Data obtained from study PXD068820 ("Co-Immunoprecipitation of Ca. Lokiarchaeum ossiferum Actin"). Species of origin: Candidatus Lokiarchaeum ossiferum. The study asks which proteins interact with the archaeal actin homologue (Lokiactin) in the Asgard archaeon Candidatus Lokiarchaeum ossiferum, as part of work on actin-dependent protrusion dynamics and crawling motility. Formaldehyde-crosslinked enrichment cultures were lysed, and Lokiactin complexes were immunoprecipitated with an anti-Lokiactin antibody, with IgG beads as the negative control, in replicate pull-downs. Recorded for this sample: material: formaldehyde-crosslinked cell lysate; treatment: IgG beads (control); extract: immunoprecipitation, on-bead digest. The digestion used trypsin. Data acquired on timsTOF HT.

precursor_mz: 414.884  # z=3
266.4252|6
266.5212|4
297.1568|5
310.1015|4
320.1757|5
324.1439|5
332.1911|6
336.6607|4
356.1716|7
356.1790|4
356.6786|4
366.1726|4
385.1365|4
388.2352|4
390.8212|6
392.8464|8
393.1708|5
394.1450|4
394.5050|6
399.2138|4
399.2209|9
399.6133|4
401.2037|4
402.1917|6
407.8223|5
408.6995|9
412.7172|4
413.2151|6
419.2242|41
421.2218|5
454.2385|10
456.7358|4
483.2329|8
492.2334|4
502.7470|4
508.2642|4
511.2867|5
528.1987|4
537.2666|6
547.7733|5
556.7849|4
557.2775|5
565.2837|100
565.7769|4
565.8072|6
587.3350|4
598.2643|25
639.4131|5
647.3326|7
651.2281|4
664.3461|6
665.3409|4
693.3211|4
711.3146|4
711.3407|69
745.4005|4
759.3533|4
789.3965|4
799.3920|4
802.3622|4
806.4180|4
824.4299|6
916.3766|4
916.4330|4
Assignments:
m/z 332.1911: y3
m/z 419.2242: y4
m/z 647.3326: y6
m/z 916.4330: y9
m/z 565.2837: y11^2+
m/z 711.3407: b7
m/z 356.1716: b7^2+
m/z 824.4299: b8
m/z 412.7172: b8^2+
m/z 402.1917: y4-NH3
m/z 802.3622: y8-NH3
m/z 693.3211: b7-H2O
m/z 806.4180: b8-H2O
m/z 385.1365: int. PGDD
Top candidate: LGRPGDDISGQK
ID confidence: almost certain, 98%
Also possible: -
Intensity explained: 50%
Cleavages seen: 6 of 11
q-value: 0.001
Protein: Coenzyme A disulfide reductase (NEF87_001659, A0ABY6HSD1)
Order not fixed by the main ion series: G2-R3, P4-D6, G10-K12